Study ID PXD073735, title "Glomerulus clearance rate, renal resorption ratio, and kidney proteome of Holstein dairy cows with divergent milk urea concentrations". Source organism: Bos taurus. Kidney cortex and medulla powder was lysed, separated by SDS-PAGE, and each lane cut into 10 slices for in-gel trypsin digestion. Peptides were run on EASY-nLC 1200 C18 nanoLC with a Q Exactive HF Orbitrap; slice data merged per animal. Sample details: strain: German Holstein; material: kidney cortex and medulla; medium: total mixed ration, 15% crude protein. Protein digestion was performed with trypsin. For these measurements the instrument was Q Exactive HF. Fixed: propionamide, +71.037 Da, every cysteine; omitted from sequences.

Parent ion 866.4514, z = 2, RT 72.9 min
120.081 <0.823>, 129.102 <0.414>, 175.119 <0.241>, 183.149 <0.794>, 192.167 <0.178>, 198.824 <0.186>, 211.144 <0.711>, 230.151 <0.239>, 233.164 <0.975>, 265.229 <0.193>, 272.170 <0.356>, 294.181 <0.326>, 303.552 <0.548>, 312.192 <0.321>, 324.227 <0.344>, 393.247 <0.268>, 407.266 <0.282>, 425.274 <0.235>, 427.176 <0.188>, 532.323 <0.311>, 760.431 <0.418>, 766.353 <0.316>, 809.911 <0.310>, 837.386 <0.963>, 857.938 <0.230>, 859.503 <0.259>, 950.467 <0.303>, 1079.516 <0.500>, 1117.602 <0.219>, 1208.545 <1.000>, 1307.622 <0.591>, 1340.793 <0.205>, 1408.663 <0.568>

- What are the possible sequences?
  #1 LPLTVEEIANFGEGSR, 99%

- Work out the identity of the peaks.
  175.119 y1
766.353 y7
837.386 y8
950.467 y9
1079.516 y10
1208.545 y11
1307.622 y12
1408.663 y13
809.911 y15^2+
211.144 b2
324.227 b3
425.274 b4
407.266 b4-H2O
183.149 a2
857.938 precursor-NH3^2+
294.181 int. PLT-H2O
312.192 int. PLT
120.081 imm(F)

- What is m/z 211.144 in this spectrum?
  The identity of the m/z 211.144 peak is b2: the first 2 residues (LP), charge 1+.

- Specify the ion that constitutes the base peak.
  m/z 1208.545 is labelled y11, which refers to the last 11 residues (EEIANFGEGSR), charge 1+.

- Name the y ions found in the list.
  y1, y7, y8, y9, y10, y11, y12, y13 and y15.

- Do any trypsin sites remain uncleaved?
  Zero missed sites.